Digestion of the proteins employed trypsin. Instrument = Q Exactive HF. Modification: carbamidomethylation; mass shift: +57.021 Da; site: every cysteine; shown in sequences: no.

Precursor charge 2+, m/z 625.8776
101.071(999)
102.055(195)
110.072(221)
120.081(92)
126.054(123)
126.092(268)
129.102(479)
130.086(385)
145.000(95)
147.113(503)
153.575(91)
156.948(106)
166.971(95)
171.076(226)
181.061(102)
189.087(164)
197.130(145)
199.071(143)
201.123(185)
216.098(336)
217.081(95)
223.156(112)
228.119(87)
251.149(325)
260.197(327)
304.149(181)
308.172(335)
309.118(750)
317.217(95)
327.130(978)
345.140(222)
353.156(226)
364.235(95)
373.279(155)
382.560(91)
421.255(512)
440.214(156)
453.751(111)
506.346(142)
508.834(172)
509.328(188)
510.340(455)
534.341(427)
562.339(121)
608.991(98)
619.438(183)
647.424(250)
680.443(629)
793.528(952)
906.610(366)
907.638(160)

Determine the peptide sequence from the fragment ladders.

Precursor neutral mass is 1249.741 Da (m/z 625.8776, charge state 2+).

y series read C-terminus first; origin at water plus a proton (19.018):
y1 147.113: +128.095 = K
y2 260.197: +113.084 = L/I
y3 373.279: +113.082 = L/I
y4 510.340: +137.061 = H
y? 680.443: +170.103 = maybe A + V, or G + L/I; order not shown
y? 793.528: +113.085 = L/I
y? 906.610: +113.082 = L/I
MH+ exceeds the last y ion by 344.14, corresponding to an unread stretch

The b ladder begins at 1.007 (a proton) and is read from the N-terminus:
b2 217.081: +216.074 = maybe D + T, or E + S; order not shown
b3 345.140: +128.059 = Q

Partial sequence: [216.074 Da]QLL[170.103 Da]HLLK. L is written for L/I.

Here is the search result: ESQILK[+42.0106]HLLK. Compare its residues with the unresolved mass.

The gap of 216.074 is ES, calculated 216.075.
The gap of 170.103 is K[+42.0106], calculated 170.106.
Total: 1249.739 Da calculated, 1249.741 Da from the precursor.

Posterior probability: 0.99
Peak identities: 101.071: Q immonium | 102.055: a1 | 110.072: H immonium | 126.092: K(ac)-NH3 immonium | 129.102: y1-H2O | 130.086: y1-NH3 | 147.113: y1 | 189.087: a2 | 199.071: b2-H2O | 216.098: internal-SQ | 217.081: b2 | 223.156: internal-HL-CO | 251.149: internal-HL | 260.197: y2 | 308.172: internal-K[+42.0106]H | 327.130: b3-H2O | 345.140: b3 | 364.235: internal-HLL | 373.279: y3 | 421.255: internal-LK[+42.0106]H | 440.214: b4-H2O | 509.328: y8-NH3 2+ | 510.340: y4 | 534.341: internal-ILK[+42.0106]H | 680.443: y5 | 793.528: y6 | 906.610: y7